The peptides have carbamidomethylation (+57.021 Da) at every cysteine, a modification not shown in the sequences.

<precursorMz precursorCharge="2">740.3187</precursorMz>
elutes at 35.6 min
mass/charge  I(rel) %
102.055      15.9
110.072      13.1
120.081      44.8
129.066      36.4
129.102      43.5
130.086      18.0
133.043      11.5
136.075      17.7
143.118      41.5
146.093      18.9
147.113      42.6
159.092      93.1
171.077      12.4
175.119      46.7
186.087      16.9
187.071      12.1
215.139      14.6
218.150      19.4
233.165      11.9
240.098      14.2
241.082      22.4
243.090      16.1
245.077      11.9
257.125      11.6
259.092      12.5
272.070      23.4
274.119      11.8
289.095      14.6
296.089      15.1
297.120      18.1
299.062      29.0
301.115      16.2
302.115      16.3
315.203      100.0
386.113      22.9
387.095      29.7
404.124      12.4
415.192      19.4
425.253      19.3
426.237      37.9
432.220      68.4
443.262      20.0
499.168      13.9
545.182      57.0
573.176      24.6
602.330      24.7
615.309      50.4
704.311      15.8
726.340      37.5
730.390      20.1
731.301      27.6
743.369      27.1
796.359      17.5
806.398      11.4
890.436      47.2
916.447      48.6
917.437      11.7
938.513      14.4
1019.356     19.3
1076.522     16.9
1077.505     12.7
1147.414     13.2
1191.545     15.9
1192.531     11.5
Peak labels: 315.20 y(3)+; 159.09 Imm-W; 615.31 y(6)+; 890.44 y(8)+; 120.08 Imm-F; 129.10 y(1)-H2O+; 147.11 y(1)+; 426.24 y(4)-NH3+; 726.34 y(7)-NH3+; 387.10 b(3)-NH3+; 743.37 y(7)+; 573.18 b(4)-NH3+; 272.07 b(2)-NH3+; 386.11 b(3)-H2O+; 443.26 y(4)+; 218.15 y(2)+; 425.25 y(4)-H2O+; 130.09 y(1)-NH3+; 186.09 int QG; 1076.52 y(9)+; 302.12 int DW; 301.12 int QGD; 1191.55 y(10)+; 289.10 b(2)+; 404.12 b(3)+; 274.12 int DW-CO; 133.04 Imm-C(cam)
Proposed peptide: QCDWFQGDQPAK
ID confidence: almost certain
Alternatives: nothing close
PTMs: only the fixed ones; Mass error: -1.4 ppm; Share of listed intensity explained: 51%; Bond coverage: 9 of 11; Order taken from the database: Q1-C2, G7-D8

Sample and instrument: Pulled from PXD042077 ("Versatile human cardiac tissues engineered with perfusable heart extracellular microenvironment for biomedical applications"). The specimen is from Sus scrofa domesticus. Recorded for this sample: material: decellularized heart extracellular matrix hydrogel. The protease used was trypsin. The fragmentation method was HCD, and the measurements were made on Q Exactive HF.